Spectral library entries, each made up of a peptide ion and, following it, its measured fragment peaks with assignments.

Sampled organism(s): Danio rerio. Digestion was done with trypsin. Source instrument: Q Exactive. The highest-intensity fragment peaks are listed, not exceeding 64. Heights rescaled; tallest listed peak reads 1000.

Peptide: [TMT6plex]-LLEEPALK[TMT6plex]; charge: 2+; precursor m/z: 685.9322
(110.072;142), (112.087;31), (120.081;91), (136.076;136), (158.093;33), (173.150;31)
(175.119;97), (175.157;54), (186.153;31), (188.160;35), (230.170;1000) = cleaved tag, (230.182;34)
(248.181;83), (287.597;27), (301.208;41), (315.260;107) = a(1), (343.254;205) = b(1), (376.276;358) = y(1)
(377.239;37), (456.338;44) = b(2), (487.309;31), (489.360;106) = y(2), (557.389;121) = a(3), (574.343;33)
(585.383;124) = b(3), (607.365;36), (657.451;245) = y(4), (714.424;138) = b(4), (818.468;32), (882.515;39) = b(6)
(1028.613;36) = y(7), (1213.730;50), (1215.745;85)
Conf.: almost certain, 99%

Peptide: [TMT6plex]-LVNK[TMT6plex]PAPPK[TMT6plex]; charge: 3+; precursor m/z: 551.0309
(102.055;25), (110.072;48), (112.087;27), (115.087;27), (136.076;41), (156.123;25)
(158.130;26), (169.098;30), (173.150;42), (175.156;55), (186.153;51), (188.160;76)
(229.166;32), (230.170;1000) = cleaved tag, (248.181;38), (301.243;58), (313.244;32), (315.259;131) = a(1)
(316.206;25), (318.213;32), (329.239;73), (343.254;201) = b(1), (376.276;396) = y(1), (413.259;69)
(414.257;31), (415.267;53), (416.263;54), (442.323;97) = b(2), (443.318;145), (457.315;142) = b(4) 2+
(472.307;35), (473.329;301) = y(2), (477.323;61), (492.302;42), (527.363;132), (541.361;85) = b(6) 2+
(556.366;103) = b(3), (569.378;25), (570.382;432) = y(3), (573.392;102), (590.409;26), (605.390;31) = y(7) 2+
(621.344;40), (641.419;55) = y(4), (654.925;28) = y(8) 2+, (678.365;31), (687.461;85), (711.471;35)
(738.471;127) = y(5), (747.422;76), (747.486;58), (747.987;62), (748.489;67), (756.500;66)
(758.509;35), (759.505;39), (807.415;25), (824.438;26), (885.630;34) = a(4), (896.596;28) = b(4)-NH3
(913.623;31) = b(4), (924.595;33), (1336.843;32), (1337.707;32)
Conf.: almost certain, 99%